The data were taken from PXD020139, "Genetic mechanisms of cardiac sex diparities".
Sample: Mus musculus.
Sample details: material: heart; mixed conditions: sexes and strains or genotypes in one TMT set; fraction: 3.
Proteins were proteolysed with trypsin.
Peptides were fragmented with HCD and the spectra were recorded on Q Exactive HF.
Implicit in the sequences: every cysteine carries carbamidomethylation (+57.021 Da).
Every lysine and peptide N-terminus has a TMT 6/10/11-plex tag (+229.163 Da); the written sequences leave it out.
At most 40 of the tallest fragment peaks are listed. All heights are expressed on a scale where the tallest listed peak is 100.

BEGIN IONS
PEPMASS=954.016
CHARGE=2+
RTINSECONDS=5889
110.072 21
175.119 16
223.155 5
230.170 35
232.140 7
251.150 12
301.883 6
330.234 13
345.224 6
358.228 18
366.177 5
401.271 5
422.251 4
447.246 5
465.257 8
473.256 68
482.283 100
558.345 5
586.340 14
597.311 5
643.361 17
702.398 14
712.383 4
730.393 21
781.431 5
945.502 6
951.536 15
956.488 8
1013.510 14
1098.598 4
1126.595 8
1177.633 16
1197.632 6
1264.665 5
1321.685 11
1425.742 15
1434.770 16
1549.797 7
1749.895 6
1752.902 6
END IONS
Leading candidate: QDLGSPEGIALDHLGR (0.99)
Elemental formula: C79[13C]4H136N23[15N]O27
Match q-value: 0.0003
Source protein: Nidogen-1 (Nid1, P10493)
Protein's organism: Mus musculus
Measured neutral mass: 1906.017 Da
Residues the ladder does not order: P6-E7
Identified fragments:
175.119 → y(1) +R
232.140 → y(2) +G
345.224 → y(3) +L
482.283 → y(4) +H
597.311 → y(5) +D
781.431 → y(7) +AL
951.536 → y(9) +GI
1177.633 → y(11) +PE
1264.665 → y(12) +S
1321.685 → y(13) +G
1434.770 → y(14) +L
1549.797 → y(15) +D
358.228 → b(1) +Q
473.256 → b(2) +D
586.340 → b(3) +L
643.361 → b(4) +G
730.393 → b(5) +S
956.488 → b(7) +PE
1013.510 → b(8) +G
1126.595 → b(9) +I
1197.632 → b(10) +A
1425.742 → b(12) +LD
465.257 → y(4)-NH3
712.383 → b(5)-H2O
330.234 → a(1)
558.345 → a(3)
702.398 → a(5)
1098.598 → a(9)
945.502 → precursor-NH3 2+
223.155 → internal HL-CO
251.150 → internal HL
366.177 → internal LDH
110.072 → H immonium
230.170 → whole tag